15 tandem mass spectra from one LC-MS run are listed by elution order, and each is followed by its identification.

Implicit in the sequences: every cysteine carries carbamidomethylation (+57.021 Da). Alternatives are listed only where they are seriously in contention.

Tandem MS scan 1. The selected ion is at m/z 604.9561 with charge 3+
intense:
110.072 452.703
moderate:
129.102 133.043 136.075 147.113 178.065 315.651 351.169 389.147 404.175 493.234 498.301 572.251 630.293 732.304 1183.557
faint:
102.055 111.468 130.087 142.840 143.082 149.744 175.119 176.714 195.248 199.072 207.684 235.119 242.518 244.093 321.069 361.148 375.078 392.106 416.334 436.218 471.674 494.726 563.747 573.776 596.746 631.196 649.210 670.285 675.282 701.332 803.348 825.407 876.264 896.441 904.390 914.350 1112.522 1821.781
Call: LLRDPDDASEAHGSSSR - confident
Precursor mass error: +3.7 ppm | Order taken from the database: L1-D4, P5-D7, S9-E10
Ions assigned: 175.119: y1+; 436.218: y4+; 493.234: y5+; 630.293: y6+; 315.651: y6++; 701.332: y7+; 351.169: y7++; 494.726: y10++; 498.301: b4+; 825.407: b7+; 896.441: b8+; 1112.522: b10+; 1183.557: b11+; 102.055: imm E; 110.072: imm H

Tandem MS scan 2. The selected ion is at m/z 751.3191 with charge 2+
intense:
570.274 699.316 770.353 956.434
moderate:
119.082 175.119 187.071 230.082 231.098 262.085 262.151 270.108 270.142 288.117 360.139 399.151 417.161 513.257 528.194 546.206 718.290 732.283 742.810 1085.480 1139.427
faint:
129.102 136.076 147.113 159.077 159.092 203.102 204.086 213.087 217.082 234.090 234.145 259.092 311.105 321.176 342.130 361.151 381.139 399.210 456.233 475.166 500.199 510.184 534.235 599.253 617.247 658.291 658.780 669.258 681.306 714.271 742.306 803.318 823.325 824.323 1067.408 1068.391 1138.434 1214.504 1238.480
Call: ADTEEWAEGGGHSR - confident
Precursor mass error: +0.5 ppm | Order taken from the database: A1-D2
Ions assigned: 175.119: y1+; 262.151: y2+; 399.210: y3+; 456.233: y4+; 513.257: y5+; 570.274: y6+; 699.316: y7+; 770.353: y8+; 956.434: y9+; 1085.480: y10+; 658.291: y12++; 187.071: b2+; 288.117: b3+; 417.161: b4+; 546.206: b5+; 732.283: b6+; 803.318: b7+; 681.306: y7-H2O+; 534.235: y10-H2O++; 599.253: y11-NH3++; 270.108: b3-H2O+; 399.151: b4-H2O+; 528.194: b5-H2O+; 714.271: b6-H2O+; 159.077: a2+; 742.306: prec-H2O++; 742.810: prec-NH3++; 203.102: int(TE-CO); 213.087: int(TE-H2O); 217.082: int(DT); 231.098: int(TE); 259.092: int(EE); 342.130: int(TEE-H2O); 360.139: int(TEE); 475.166: int(DTEE); 159.092: imm W

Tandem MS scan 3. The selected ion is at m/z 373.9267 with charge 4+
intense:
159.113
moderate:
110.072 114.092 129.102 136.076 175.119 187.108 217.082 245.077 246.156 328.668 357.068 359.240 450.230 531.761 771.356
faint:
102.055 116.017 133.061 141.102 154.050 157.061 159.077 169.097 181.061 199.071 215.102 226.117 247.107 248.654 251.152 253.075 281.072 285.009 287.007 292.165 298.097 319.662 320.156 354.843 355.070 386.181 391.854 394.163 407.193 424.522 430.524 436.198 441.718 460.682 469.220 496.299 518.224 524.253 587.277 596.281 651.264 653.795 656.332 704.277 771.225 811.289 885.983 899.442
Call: SVDEYKDCHLAR - confident
Precursor mass error: +0.0 ppm | Order taken from the database: none
Ions assigned: 175.119: y1+; 246.156: y2+; 359.240: y3+; 496.299: y4+; 248.654: y4++; 656.332: y5+; 328.668: y5++; 771.356: y6+; 386.181: y6++; 899.442: y7+; 450.230: y7++; 531.761: y8++; 354.843: y8+++; 596.281: y9++; 653.795: y10++; 436.198: y10+++; 469.220: y11+++; 187.108: b2+; 320.156: y5-NH3++; 441.718: y7-NH3++; 587.277: y9-H2O++; 169.097: b2-H2O+; 159.113: a2+; 215.102: int(VD); 217.082: int(DE-CO); 245.077: int(DE); 251.152: int(HL); 292.165: int(YK); 298.097: int(CH); 407.193: int(YKD); 102.055: imm E; 110.072: imm H; 136.076: imm Y

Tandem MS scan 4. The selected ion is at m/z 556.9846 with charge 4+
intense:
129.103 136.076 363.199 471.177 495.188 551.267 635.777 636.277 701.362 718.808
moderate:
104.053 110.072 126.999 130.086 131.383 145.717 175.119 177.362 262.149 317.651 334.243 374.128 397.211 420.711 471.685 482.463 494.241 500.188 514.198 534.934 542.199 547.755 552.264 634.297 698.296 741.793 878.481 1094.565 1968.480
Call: KEDSCQLGHSAGPCM[Oxidation]GMTSR - probable
Precursor mass error: -1.6 ppm | Order taken from the database: K1-G12, P13-C14
Ions assigned: 175.119: y1+; 262.149: y2+; 363.199: y3+; 494.241: y4+; 551.267: y5+; 698.296: y6+; 635.777: b12++; 634.297: y6-CH4SO+; 104.053: imm M; 110.072: imm H; 636.277: b12++ 13C

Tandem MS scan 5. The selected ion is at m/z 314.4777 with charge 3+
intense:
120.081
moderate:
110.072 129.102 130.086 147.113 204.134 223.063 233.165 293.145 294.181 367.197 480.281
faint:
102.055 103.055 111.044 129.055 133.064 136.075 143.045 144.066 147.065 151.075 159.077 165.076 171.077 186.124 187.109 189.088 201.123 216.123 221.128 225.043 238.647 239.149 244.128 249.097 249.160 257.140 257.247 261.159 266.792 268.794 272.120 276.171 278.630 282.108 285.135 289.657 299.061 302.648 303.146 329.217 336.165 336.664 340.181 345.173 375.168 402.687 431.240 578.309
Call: M[Oxidation]DTFHFK - confident
Precursor mass error: -0.0 ppm | Order taken from the database: M1-D2
Ions assigned: 147.113: y1+; 294.181: y2+; 431.240: y3+; 216.123: y3++; 578.309: y4+; 289.657: y4++; 340.181: y5++; 129.102: y1-H2O+; 130.086: y1-NH3+; 276.171: y2-H2O+; 293.145: prec-CH4SO+++; 257.140: int(FH-CO); 285.135: int(FH); 110.072: imm H; 120.081: imm F

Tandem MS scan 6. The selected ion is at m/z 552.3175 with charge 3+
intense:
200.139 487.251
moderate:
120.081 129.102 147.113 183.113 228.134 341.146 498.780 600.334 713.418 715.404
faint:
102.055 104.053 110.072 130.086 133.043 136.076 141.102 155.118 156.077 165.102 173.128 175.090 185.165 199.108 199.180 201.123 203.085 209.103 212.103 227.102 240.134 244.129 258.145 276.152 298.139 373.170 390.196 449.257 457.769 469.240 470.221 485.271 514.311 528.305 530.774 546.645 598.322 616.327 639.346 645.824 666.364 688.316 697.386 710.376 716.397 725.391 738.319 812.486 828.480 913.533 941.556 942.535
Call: NIKEKETVIIPNEK - confident
Precursor mass error: +0.3 ppm | Order taken from the database: N1-I2, K3-E4, K5-E6
Ions assigned: 147.113: y1+; 276.152: y2+; 390.196: y3+; 487.251: y4+; 244.129: y4++; 600.334: y5+; 713.418: y6+; 812.486: y7+; 913.533: y8+; 228.134: b2+; 485.271: b4+; 528.305: b9++; 129.102: y1-H2O+; 130.086: y1-NH3+; 258.145: y2-H2O+; 373.170: y3-NH3+; 469.240: y4-H2O+; 470.221: y4-NH3+; 200.139: a2+; 546.645: prec-NH3+++; 173.128: int(TV-CO); 183.113: int(TV-H2O); 201.123: int(TV); 212.103: int(PN); 341.146: int(PNE); 102.055: imm E

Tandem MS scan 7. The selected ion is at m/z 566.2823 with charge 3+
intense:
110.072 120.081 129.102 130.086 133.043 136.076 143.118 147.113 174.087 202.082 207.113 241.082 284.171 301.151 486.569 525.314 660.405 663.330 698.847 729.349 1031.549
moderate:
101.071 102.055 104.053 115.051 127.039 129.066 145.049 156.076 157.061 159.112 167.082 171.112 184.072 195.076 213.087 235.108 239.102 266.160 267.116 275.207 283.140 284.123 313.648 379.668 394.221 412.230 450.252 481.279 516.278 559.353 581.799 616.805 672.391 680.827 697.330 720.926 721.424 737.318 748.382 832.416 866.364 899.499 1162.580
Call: NSVAYMDQQTGNLKK - confident
Precursor mass error: +0.0 ppm | Order taken from the database: N1-S2, D7-Q9, G11-L13
Ions assigned: 147.113: y1+; 275.207: y2+; 559.353: y5+; 660.405: y6+; 1031.549: y9+; 516.278: y9++; 1162.580: y10+; 581.799: y10++; 663.330: y11++; 698.847: y12++; 748.382: y13++; 202.082: b2+; 301.151: b3+; 129.102: y1-H2O+; 130.086: y1-NH3+; 899.499: y8-NH3+; 450.252: y8-NH3++; 184.072: b2-H2O+; 283.140: b3-H2O+; 284.123: b3-NH3+; 174.087: a2+; 101.071: imm Q; 104.053: imm M; 136.076: imm Y

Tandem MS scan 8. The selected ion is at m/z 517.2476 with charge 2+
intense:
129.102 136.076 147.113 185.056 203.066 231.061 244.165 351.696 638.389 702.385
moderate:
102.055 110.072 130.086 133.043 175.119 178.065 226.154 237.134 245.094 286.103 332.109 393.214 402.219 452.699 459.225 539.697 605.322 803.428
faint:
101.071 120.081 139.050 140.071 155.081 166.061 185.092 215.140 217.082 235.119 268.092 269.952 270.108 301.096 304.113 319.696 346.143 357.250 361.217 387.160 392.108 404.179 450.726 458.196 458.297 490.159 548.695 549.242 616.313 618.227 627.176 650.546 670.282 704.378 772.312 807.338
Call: DDTPM[Oxidation]TLPK - confident
Precursor mass error: +0.9 ppm | Order taken from the database: P4-M5
Ions assigned: 147.113: y1+; 244.165: y2+; 357.250: y3+; 458.297: y4+; 702.385: y6+; 351.696: y6++; 803.428: y7+; 402.219: y7++; 231.061: b2+; 332.109: b3+; 129.102: y1-H2O+; 130.086: y1-NH3+; 226.154: y2-H2O+; 638.389: y6-CH4SO+; 319.696: y6-CH4SO++; 393.214: y7-H2O++; 450.726: y8-H2O++; 772.312: b7-H2O+; 203.066: a2+; 304.113: a3+; 215.140: int(TL); 217.082: int(DT); 245.094: int(PM[Oxidation]); 346.143: int(TPM[Oxidation]); 459.225: int(PM[Oxidation]TL)

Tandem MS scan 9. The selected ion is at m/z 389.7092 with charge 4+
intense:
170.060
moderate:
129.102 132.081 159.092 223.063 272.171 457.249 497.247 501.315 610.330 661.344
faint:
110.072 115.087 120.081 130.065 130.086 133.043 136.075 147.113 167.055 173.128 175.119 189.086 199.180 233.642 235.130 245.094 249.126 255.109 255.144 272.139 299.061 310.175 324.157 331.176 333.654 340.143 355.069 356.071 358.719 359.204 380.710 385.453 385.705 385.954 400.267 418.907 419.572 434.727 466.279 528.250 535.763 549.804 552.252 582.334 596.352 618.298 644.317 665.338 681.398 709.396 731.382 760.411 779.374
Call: WDRPQIVCTKPR - confident
Precursor mass error: -0.8 ppm | Order taken from the database: P4-I6
Ions assigned: 175.119: y1+; 272.171: y2+; 400.267: y3+; 501.315: y4+; 661.344: y5+; 331.176: y5++; 760.411: y6+; 380.710: y6++; 549.804: y9++; 418.907: y10+++; 457.249: y11+++; 255.144: y2-NH3+; 644.317: y5-NH3+; 333.654: b5-NH3++; 779.374: b6-NH3+; 385.453: prec-NH3++++; 497.247: int(DRPQ); 133.043: imm C(cam); 159.092: imm W; 385.705: prec-NH3++++ 13C; 385.954: prec-NH3++++ 13C2

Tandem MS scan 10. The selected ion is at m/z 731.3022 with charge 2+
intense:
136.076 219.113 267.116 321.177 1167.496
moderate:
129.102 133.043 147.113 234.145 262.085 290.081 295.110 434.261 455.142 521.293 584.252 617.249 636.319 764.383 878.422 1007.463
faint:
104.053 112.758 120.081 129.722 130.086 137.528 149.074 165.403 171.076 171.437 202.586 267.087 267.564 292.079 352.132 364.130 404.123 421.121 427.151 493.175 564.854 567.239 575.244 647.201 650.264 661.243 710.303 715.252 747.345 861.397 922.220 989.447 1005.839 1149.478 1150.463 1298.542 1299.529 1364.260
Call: YMCENQDSISSK - confident
Precursor mass error: -0.9 ppm | Order taken from the database: none
Ions assigned: 147.113: y1+; 234.145: y2+; 321.177: y3+; 434.261: y4+; 521.293: y5+; 636.319: y6+; 764.383: y7+; 878.422: y8+; 1007.463: y9+; 1167.496: y10+; 584.252: y10++; 1298.542: y11+; 295.110: b2+; 455.142: b3+; 129.102: y1-H2O+; 130.086: y1-NH3+; 861.397: y8-NH3+; 989.447: y9-H2O+; 1149.478: y10-H2O+; 1150.463: y10-NH3+; 575.244: y10-H2O++; 267.116: a2+; 427.151: a3+; 262.085: int(CE-CO); 290.081: int(CE); 292.079: int(MC); 404.123: int(CEN); 421.121: int(MCE); 104.053: imm M; 133.043: imm C(cam); 136.076: imm Y

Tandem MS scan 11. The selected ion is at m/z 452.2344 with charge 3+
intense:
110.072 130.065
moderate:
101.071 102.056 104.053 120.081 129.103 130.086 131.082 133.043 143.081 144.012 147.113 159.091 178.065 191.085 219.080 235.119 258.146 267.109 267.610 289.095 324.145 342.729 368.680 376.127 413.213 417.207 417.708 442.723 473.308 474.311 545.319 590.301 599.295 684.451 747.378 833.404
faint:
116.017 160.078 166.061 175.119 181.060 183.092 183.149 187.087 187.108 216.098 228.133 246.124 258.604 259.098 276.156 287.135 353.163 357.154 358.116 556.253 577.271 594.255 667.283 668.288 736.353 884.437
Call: ASQALHSDWLAR - probable
Precursor mass error: +1.8 ppm | Order taken from the database: A1-Q3, A4-L5, S7-D8, W9-A11
Ions assigned: 175.119: y1+; 545.319: y4+; 747.378: y6+; 884.437: y7+; 442.723: y7++; 287.135: b3+; 590.301: b6-H2O+; 131.082: a2+; 101.071: imm Q; 110.072: imm H; 159.091: imm W
Likely interfering peptide: CQSWSSMTPHWHEK/4 at m/z 450.94, with 147.113: y1+; 276.156: y2+; 289.095: b2+; 376.127: b3+; 413.213: y3+; 599.295: y4+; 736.353: y5+; 833.404: y6+

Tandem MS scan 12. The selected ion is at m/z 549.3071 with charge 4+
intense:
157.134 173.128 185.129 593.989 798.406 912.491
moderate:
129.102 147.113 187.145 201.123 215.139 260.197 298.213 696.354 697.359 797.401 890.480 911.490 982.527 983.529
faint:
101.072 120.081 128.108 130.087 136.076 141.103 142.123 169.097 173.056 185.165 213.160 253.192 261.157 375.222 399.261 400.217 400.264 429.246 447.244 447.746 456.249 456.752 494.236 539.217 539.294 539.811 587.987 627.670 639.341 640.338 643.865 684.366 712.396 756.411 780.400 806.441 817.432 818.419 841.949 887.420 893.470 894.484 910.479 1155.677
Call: TVLTPATSHMGSVTIRIPANK - confident
Precursor mass error: +2.4 ppm | Order taken from the database: T1-V2, T7-S8, G11-I17, P18-A19
Ions assigned: 147.113: y1+; 261.157: y2+; 429.246: y4+; 1155.677: y11+; 643.865: y12++; 712.396: y13++; 806.441: y15++; 841.949: y16++; 890.480: y17++; 593.989: y17+++; 627.670: y18+++; 201.123: b2+; 129.102: y1-H2O+; 130.087: y1-NH3+; 173.128: a2+; 494.236: int(PATSH)
Likely interfering peptide: LAITGTYDLK/2 at m/z 547.81, with 185.129: b2+; 260.197: y2+; 298.213: b3+; 375.222: y3+; 399.261: b4+; 696.354: y6+; 797.401: y7+

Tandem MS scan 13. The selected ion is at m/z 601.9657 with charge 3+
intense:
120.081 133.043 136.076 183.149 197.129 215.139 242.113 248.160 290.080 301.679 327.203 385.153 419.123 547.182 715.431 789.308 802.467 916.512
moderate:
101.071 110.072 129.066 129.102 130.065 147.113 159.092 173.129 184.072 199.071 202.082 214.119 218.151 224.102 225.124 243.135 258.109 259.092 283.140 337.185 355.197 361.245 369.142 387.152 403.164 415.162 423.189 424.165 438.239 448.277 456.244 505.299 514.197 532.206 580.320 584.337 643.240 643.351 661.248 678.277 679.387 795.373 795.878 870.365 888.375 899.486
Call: EICEEQVNSLPGSITK - confident
Precursor mass error: +1.8 ppm | Order taken from the database: E1-I2
Ions assigned: 147.113: y1+; 248.160: y2+; 361.245: y3+; 448.277: y4+; 505.299: y5+; 301.679: y6++; 715.431: y7+; 802.467: y8+; 916.512: y9+; 243.135: b2+; 403.164: b3+; 532.206: b4+; 661.248: b5+; 789.308: b6+; 888.375: b7+; 129.102: y1-H2O+; 584.337: y6-H2O+; 899.486: y9-NH3+; 225.124: b2-H2O+; 385.153: b3-H2O+; 514.197: b4-H2O+; 643.240: b5-H2O+; 870.365: b7-H2O+; 215.139: a2+; 184.072: int(NS-H2O); 202.082: int(NS); 214.119: int(VN); 224.102: int(PGS-H2O); 242.113: int(PGS); 258.109: int(EQ); 259.092: int(EE); 290.080: int(CE); 355.197: int(SLPG); 369.142: int(EEQ-H2O); 387.152: int(EEQ); 419.123: int(CEE); 456.244: int(PGSIT); 547.182: int(CEEQ); 101.071: imm Q; 133.043: imm C(cam)

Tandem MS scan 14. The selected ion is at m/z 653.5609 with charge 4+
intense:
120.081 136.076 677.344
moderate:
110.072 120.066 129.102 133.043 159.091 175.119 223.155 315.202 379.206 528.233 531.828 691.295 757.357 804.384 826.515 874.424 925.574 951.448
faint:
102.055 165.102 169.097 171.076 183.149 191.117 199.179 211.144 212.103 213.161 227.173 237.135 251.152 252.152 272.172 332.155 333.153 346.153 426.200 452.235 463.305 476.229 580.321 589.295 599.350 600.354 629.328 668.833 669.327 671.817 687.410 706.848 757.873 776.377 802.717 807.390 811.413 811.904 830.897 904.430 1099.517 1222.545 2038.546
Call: RPNCYLFFCPNEEACPLKPAK - probable
Precursor mass error: -1.4 ppm | Order taken from the database: R1-C4, P10-K18, P19-K21
Ions assigned: 315.202: y3+; 677.344: y12++; 757.357: y13++; 830.897: y14++; 904.430: y15++; 528.233: b4+; 691.295: b5+; 346.153: b5++; 804.384: b6+; 951.448: b7+; 476.229: b7++; 129.102: y1-H2O+; 668.833: y12-NH3++; 237.135: b2-NH3+; 169.097: int(PA); 183.149: int(PL-CO); 211.144: int(PL); 212.103: int(PN); 102.055: imm E; 120.081: imm F; 133.043: imm C(cam); 136.076: imm Y

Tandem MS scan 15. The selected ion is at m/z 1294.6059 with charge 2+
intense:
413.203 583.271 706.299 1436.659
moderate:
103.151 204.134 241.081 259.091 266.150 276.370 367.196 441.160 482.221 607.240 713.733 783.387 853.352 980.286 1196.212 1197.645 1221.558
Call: [Gln->pyro-Glu]-QAEEPSVESLVSQYFQTVTDYGK - probable
Precursor mass error: +0.3 ppm | Order taken from the database: Q1-E4, P5-E8, S9-V11, S12-Q13, Y14-Q16, T17-V18, G22-K23
Ions assigned: 204.134: y2+; 367.196: y3+; 482.221: y4+; 583.271: y5+; 783.387: y7+; 1221.558: y10+; 1436.659: y12+; 441.160: b4+; 853.352: b8+; 607.240: b6-H2O+; 706.299: b7-H2O+; 241.081: int(EE-H2O); 259.091: int(EE); 413.203: int(EPSV)

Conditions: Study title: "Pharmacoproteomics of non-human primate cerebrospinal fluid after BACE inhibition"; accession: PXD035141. Derived from Macaca mulatta. Pharmacoproteomics of rhesus macaque cerebrospinal fluid after a single oral dose of the BACE inhibitor MBI-4 or vehicle, to find in vivo BACE1 substrates. CSF was sampled before dosing and at 12 and 24 h after dosing, with three animals per dose level. Sample details: material: cerebrospinal fluid. The digestion used trypsin. The mass spectrometer used was Q Exactive, with HCD as the fragmentation method.